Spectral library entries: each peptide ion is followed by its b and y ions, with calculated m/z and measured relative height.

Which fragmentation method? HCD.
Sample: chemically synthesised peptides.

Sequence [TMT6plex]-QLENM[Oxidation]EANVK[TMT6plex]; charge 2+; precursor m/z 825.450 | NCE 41
358.2288 999 b1
376.2757 629 y1
471.3128 390 b2
475.3441 220 y2
589.3871 220 y3
600.3555 460 b3
660.4242 240 y4
714.3984 400 b4
789.4668 120 y5
861.4338 10 b5
990.4764 30 b6
1175.5564 10 b8

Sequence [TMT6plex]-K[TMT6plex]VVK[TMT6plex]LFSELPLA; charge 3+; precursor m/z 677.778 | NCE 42
203.1390 237 y2
294.2177 87 b1++
300.1918 387 y3
343.7519 75 b2++
393.2861 62 b3++
413.2758 25 y4
571.9150 387 b4++
587.4281 175 b1
628.4571 312 b5++
686.4965 100 b2
701.9913 375 b6++
745.5073 474 b7++
785.5649 87 b3
810.0286 999 b8++
866.5706 75 b9++

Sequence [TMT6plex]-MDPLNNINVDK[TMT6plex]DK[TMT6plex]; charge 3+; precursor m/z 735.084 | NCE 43
361.2107 220 b1
376.2757 420 y1
424.7839 190 y3++
476.2376 999 b2
482.2974 20 y4++
491.3027 100 y2
531.8316 20 y5++
573.2904 120 b3
588.8531 20 y6++
645.3951 10 y7++
686.3745 90 b4
702.4166 10 y8++
800.4174 90 b5
848.5605 50 y3
864.5065 20 y11++
914.4603 90 b6
963.5875 30 y4
1027.5444 20 b7
1062.6559 10 y5
1141.5873 10 b8
1176.6989 30 y6

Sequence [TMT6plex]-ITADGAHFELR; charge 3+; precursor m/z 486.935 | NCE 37
175.1190 440 y1
288.2030 669 y2
343.2543 280 b1
351.1901 529 y5++
386.7086 50 y6++
415.2194 80 y7++
417.2456 280 y3
444.3019 220 b2
448.2454 90 b7++
472.7329 30 y8++
515.3391 210 b3
521.7796 30 b8++
558.7753 20 y10++
564.3140 999 y4
586.3009 60 b9++
630.3660 559 b4
687.3875 729 b5
701.3729 280 y5
758.4246 519 b6
772.4100 30 y6
829.4315 80 y7
944.4584 40 y8
1015.4955 30 y9
1116.5432 50 y10

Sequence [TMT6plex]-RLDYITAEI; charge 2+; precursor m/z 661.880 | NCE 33
132.1019 90 y1
261.1445 50 y2
332.1816 40 y3
389.2265 90 b4++
445.7685 210 b5++
496.2923 310 b6++
531.8109 370 b7++
596.3322 999 b8++
614.3823 180 b3
777.4457 50 b4
890.5297 90 b5
991.5774 60 b6
1062.6145 90 b7
1191.6571 80 b8

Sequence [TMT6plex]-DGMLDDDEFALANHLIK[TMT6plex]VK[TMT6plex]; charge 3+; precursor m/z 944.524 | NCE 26
345.1971 480 b1
376.2757 749 y1
402.2186 120 b2
416.8047 90 y3++
473.3467 150 y4++
475.3441 440 y2
529.8887 260 y5++
533.2591 390 b3
598.4182 659 y6++
646.3431 320 b4
655.4396 380 y7++
690.9582 320 y8++
747.5002 220 y9++
761.3701 649 b5
783.0188 150 y10++
832.6021 769 y3
856.5530 180 y11++
876.3970 549 b6
887.4012 430 b14++
921.0743 280 y12++
945.6861 989 y4
978.5878 230 y13++
991.4240 769 b7
1000.4853 130 b16++
1036.1012 260 y14++
1058.7701 679 y5
1093.6147 110 y15++
1120.4666 999 b8
1150.1567 90 y16++
1179.1143 260 b17++
1195.8291 280 y6
1215.6770 50 y17++
1228.6484 190 b18++
1244.1877 190 y18++
1267.5350 380 b9
1309.8721 260 y7
1380.9092 250 y8
1451.6561 300 b11
1493.9932 70 y9
1522.6932 230 b12
1565.0303 50 y10
1636.7362 330 b13
1773.7952 70 b14
1886.8792 20 b15
1999.9633 30 b16

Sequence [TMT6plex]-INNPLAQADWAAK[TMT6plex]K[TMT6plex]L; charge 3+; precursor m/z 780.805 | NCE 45
343.2543 529 b1
423.8125 10 y3++
457.2972 529 b2
459.3311 40 y4++
489.3598 170 y2
494.8496 40 y5++
571.3401 999 b3
587.8893 110 y6++
668.3929 130 b4
680.9213 20 y8++
744.9506 10 y9++
781.4769 160 b5
846.6177 60 y3
852.5141 110 b6
917.6548 70 y4
980.5726 30 b7
988.6919 60 y5
1166.6367 60 b9
1174.7712 50 y6
1289.7982 30 y7
1360.8353 30 y8
1559.9310 10 y10

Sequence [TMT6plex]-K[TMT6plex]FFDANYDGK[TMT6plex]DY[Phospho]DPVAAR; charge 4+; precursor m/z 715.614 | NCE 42
175.1190 250 y1
246.1561 60 y2
294.2177 80 b1++
317.1932 110 y3
367.7519 60 b2++
416.2616 10 y4
441.2861 50 b3++
498.7996 490 b4++
513.3143 999 y5
534.3181 70 b5++
587.4281 40 b1
591.3396 190 b6++
628.3413 10 y6
663.6943 60 b11+++
672.8713 30 b7++
700.8423 60 y10++
730.3847 100 b8++
734.4965 20 b2
744.7042 10 b12+++
758.8954 20 b9++
783.0466 60 b13+++
871.3710 30 y7
932.4274 10 y14++
986.3979 20 y8
996.5919 50 b4
1067.6290 10 b5
1181.6719 20 b6
1459.7622 10 b8